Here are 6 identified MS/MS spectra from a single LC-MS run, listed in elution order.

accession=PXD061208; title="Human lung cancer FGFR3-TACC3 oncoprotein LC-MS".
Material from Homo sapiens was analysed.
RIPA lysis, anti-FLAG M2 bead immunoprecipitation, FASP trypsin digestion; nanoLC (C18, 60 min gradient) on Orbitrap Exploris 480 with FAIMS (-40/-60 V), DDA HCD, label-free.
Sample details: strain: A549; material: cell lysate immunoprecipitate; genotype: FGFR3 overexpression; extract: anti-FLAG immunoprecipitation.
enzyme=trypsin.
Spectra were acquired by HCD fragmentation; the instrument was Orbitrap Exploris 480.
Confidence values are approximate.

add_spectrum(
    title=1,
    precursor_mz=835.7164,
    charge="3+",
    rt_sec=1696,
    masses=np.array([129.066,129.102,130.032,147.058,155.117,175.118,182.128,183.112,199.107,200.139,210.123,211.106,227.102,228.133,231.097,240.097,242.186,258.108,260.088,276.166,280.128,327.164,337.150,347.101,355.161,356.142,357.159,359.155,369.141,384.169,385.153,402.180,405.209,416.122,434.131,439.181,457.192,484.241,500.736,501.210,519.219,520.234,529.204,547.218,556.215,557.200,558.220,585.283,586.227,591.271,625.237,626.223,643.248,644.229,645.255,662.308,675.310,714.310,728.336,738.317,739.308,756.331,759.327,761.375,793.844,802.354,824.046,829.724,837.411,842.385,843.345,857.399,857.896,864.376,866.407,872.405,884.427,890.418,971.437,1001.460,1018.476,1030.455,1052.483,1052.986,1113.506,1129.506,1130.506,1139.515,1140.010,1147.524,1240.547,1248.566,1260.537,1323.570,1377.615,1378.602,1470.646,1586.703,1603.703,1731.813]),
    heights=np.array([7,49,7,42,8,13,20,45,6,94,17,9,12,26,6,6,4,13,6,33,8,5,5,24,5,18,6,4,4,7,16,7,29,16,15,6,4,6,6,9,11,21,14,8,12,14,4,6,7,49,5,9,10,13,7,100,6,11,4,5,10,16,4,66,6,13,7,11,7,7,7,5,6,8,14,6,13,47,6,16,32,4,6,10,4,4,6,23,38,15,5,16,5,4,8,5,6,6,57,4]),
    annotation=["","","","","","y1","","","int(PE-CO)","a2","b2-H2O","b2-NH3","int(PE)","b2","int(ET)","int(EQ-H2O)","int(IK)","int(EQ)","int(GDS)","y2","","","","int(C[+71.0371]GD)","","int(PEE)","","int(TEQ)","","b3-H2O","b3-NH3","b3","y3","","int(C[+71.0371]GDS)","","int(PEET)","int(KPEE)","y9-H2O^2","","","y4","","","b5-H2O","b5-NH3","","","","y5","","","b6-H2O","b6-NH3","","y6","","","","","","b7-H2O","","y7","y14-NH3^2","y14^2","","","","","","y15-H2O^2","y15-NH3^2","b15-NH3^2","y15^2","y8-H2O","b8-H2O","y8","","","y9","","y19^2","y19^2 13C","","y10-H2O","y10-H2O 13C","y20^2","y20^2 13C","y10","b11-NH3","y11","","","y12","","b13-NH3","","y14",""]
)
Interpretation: QVC[+71.0371]GDSIKPEETEQEVAADETR (fairly confident)

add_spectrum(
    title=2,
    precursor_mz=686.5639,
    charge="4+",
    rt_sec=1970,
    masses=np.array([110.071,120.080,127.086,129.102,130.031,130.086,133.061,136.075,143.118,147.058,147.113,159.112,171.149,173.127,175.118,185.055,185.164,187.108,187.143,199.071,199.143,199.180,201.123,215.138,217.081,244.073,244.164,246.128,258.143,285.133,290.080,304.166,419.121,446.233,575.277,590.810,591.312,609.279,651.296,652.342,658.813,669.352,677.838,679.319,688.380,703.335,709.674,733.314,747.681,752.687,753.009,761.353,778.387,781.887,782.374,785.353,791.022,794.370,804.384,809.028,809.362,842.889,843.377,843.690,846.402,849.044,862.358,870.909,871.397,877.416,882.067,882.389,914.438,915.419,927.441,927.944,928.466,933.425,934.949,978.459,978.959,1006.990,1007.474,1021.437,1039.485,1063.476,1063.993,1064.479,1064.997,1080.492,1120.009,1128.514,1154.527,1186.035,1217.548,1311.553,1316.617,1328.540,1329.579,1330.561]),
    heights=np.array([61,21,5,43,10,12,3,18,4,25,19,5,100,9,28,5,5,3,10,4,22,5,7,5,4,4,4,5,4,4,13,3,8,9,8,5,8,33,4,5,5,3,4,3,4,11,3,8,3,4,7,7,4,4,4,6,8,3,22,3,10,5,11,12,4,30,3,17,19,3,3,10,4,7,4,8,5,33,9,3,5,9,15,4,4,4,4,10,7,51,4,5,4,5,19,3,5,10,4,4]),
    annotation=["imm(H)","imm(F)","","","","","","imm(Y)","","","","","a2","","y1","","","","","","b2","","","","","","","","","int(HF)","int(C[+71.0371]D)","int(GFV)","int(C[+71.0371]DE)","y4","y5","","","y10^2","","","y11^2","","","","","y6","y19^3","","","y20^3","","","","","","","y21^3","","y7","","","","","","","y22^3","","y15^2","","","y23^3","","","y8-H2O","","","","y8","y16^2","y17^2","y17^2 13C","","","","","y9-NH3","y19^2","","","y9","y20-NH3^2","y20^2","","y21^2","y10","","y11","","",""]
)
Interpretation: VVC[+71.0371]DENGSKGYGFVHFETQEAAER (fairly confident)

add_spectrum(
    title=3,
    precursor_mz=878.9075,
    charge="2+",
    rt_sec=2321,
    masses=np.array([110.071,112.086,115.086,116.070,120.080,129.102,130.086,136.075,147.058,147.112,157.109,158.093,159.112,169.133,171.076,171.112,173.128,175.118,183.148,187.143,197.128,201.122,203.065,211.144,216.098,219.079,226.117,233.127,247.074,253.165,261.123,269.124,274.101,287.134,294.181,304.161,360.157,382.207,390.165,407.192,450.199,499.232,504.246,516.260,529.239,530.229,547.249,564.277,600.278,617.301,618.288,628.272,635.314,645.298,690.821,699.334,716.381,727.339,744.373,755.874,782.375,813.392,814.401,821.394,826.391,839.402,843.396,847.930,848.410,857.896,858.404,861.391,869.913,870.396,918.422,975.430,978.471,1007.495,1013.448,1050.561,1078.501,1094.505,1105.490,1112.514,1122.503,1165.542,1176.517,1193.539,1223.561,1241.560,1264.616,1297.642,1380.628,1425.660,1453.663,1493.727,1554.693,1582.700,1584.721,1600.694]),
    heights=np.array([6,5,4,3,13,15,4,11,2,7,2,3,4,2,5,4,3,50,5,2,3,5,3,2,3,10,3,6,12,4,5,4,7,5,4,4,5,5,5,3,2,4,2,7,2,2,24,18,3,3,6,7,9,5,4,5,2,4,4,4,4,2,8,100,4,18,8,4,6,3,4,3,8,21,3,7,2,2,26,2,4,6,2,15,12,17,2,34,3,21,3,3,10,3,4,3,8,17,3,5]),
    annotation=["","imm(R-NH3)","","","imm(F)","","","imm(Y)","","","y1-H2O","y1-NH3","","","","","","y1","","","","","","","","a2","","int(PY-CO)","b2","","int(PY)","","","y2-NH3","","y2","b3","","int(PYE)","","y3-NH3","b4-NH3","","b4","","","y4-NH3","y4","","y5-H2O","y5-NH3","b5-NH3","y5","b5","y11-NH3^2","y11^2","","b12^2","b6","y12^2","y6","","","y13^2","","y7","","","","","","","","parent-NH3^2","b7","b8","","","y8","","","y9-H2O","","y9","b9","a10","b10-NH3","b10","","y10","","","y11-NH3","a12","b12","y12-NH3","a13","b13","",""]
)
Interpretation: DMIREVC[+71.0371]GFAPYER (fairly confident)

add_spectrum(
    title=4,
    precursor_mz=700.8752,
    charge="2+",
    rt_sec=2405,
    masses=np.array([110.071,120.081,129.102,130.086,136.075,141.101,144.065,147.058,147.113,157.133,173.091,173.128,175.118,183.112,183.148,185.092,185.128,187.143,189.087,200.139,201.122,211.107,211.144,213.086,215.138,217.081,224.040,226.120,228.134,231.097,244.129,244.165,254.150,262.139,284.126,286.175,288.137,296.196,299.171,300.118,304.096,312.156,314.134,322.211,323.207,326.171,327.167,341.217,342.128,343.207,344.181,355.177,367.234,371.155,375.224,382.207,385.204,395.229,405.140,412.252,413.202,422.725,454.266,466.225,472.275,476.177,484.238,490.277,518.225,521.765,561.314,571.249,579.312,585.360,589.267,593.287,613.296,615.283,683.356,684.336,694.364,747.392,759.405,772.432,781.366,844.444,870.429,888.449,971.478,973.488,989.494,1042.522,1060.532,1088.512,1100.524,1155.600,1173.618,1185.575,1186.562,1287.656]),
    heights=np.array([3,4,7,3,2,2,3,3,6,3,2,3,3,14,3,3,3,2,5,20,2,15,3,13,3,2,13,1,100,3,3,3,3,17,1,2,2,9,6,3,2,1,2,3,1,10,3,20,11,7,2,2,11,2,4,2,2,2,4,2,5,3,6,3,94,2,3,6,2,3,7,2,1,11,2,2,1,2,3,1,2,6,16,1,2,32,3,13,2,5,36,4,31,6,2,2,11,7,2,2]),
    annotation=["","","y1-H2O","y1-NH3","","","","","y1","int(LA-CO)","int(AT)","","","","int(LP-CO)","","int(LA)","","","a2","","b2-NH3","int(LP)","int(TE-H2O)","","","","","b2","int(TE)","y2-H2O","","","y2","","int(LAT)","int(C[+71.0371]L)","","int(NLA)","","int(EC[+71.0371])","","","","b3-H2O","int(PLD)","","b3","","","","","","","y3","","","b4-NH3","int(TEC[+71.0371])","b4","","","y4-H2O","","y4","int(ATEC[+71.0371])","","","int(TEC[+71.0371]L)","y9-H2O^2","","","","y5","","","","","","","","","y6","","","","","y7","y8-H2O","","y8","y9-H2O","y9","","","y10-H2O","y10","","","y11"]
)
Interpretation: LNLATEC[+71.0371]LPLDK (fairly confident)
Further peaks fit a co-eluting peptide: DTPDEPWAFPAR (2+), giving y1 175.118, b2 217.081, b3 314.134, y3 343.207, y4 490.277, y5 561.314, y6 747.392, y7 844.444, y8 973.488, y9 1088.512

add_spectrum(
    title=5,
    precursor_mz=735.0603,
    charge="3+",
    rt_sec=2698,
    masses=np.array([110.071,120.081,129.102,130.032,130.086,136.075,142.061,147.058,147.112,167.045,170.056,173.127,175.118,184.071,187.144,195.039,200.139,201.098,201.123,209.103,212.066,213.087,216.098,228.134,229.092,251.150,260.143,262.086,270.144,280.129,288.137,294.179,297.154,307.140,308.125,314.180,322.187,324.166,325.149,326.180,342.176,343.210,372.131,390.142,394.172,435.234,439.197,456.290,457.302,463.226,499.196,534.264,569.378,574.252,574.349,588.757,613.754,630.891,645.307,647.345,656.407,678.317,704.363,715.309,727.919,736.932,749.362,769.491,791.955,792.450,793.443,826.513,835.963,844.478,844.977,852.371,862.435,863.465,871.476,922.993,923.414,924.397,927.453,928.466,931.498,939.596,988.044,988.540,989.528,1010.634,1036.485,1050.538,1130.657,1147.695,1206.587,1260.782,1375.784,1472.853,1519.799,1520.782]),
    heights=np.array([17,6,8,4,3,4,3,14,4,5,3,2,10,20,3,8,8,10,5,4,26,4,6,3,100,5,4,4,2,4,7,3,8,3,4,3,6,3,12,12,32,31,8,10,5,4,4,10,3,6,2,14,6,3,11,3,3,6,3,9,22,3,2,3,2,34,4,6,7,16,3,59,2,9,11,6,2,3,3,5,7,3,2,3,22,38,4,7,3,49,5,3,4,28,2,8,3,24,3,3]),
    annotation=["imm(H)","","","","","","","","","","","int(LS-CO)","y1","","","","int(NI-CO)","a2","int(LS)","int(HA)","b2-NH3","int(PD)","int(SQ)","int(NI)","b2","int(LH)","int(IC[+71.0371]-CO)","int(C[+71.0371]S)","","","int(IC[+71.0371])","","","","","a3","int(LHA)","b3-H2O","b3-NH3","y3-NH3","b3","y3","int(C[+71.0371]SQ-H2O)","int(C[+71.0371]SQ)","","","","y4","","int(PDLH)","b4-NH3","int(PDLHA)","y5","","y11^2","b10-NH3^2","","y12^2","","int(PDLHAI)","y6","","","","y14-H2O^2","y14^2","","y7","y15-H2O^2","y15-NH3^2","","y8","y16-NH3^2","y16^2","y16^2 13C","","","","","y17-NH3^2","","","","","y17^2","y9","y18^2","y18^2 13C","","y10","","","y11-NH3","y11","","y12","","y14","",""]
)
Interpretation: NNIC[+71.0371]SQPDLHAIGLSIIPAR (fairly confident)

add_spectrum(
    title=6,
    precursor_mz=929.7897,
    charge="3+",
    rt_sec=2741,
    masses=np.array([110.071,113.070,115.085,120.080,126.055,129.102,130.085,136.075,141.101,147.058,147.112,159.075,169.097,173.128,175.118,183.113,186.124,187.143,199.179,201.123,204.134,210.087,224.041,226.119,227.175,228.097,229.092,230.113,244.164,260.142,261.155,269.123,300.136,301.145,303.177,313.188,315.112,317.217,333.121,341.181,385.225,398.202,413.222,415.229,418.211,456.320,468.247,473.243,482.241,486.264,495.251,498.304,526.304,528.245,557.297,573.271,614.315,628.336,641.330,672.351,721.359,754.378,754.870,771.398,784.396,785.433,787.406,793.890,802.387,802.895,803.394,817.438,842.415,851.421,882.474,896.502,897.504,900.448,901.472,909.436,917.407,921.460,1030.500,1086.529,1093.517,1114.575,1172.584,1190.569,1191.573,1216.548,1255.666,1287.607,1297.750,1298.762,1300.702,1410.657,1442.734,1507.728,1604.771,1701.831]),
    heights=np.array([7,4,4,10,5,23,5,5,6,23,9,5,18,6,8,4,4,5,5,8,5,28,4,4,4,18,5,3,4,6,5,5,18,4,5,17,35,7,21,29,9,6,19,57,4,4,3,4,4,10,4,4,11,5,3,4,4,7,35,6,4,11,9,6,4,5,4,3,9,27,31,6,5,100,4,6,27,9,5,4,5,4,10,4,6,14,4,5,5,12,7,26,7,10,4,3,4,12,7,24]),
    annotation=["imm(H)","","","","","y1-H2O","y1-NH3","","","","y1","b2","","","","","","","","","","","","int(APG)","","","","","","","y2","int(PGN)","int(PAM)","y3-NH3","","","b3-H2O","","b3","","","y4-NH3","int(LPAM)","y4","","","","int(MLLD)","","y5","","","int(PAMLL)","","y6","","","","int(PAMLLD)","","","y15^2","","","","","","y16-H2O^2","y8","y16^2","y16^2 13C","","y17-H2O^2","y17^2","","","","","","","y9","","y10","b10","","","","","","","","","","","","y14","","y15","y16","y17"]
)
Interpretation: ASC[+71.0371]LPAMLLDPPPGSHVIDAC[+71.0371]AAPGNK (fairly confident)